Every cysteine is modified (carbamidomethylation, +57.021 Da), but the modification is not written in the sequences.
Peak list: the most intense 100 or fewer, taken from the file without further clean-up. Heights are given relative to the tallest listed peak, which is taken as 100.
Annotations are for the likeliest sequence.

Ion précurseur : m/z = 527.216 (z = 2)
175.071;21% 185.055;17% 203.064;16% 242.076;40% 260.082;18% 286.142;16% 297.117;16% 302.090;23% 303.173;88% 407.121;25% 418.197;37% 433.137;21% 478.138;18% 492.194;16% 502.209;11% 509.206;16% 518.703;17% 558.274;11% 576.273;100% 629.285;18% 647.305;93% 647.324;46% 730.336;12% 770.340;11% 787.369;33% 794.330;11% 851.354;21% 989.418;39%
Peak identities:
m/z 303.173: y2 +QR
m/z 418.197: y3 +D
m/z 576.273: y5 +GT
m/z 647.305: y6 +A
m/z 794.330: y7 +M(ox)
m/z 851.354: y8 +G
m/z 203.064: b2 +DS
m/z 260.082: b3 +G
m/z 407.121: b4 +M(ox)
m/z 629.285: y6-H2O
m/z 730.336: y7-CH4SO
m/z 185.055: b2-H2O
m/z 242.076: b3-H2O
m/z 175.071: a2
m/z 518.703: precursor-NH3++
Candidate: DSGM(ox)AGTDQR
ID confidence: confident, 99%
PTMs: oxidation on M4; Elemental formula: C38H64N14O19S; Share of listed intensity explained: 66%; Cleavages seen: 6 of 9; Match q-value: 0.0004; Precursor neutral mass: 1052.417 Da; Order not fixed by the main ion series: D1-S2, G6-T7, Q9-R10

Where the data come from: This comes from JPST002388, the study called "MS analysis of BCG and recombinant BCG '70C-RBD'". Conditions of this sample: organism: Mycobacterium bovis BCG; medium: Sauton medium; extract: SDS-PAGE gel band, in-gel trypsin digest. Proteolytic enzyme: trypsin. Measured on TripleTOF 5600.